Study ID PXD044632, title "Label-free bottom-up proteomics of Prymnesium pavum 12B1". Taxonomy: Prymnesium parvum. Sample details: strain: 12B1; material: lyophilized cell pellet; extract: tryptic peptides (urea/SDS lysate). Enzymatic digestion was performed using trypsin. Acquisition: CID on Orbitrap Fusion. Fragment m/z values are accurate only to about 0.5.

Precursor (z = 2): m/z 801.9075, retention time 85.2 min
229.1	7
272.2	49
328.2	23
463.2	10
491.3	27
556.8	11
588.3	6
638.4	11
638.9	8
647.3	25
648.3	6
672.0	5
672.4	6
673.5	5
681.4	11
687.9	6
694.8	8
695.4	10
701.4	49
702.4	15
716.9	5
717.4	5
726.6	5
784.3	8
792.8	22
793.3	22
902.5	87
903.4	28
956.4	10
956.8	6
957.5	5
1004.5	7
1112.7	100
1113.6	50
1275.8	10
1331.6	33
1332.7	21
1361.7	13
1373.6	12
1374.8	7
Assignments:
- 272.2: y(2) +PR
- 647.3: y(5) +PYD
- 902.5: y(8) +PGT
- 1112.7: y(10) +PL
- 556.8: y(10)++
- 1275.8: y(11) +Y
- 638.4: y(11)++
- 687.9: y(12)++ +V
- 229.1: b(2) +VE
- 328.2: b(3) +V
- 491.3: b(4) +Y
- 588.3: b(5) +P
- 701.4: b(6) +L
- 1331.6: b(12)
- 463.2: a(4)
- 792.8: precursor-H2O++
- 648.3: y(5) M+1
- 702.4: b(6) M+1
- 903.4: y(8) M+1
- 1113.6: y(10) M+1
- 1332.7: b(12) M+1
Top hit: VEVYPLPGTPYDPR (secure)
Modifications: none | Elemental formula: C75H111N17O22 | Monoisotopic mass: 1601.8090 Da | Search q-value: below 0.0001 | Protein match: Acetyl-CoA carboxylase (AB1Y20_000719, A0AB34K683) | Protein positions: 1815-1828 | Organism: Prymnesium parvum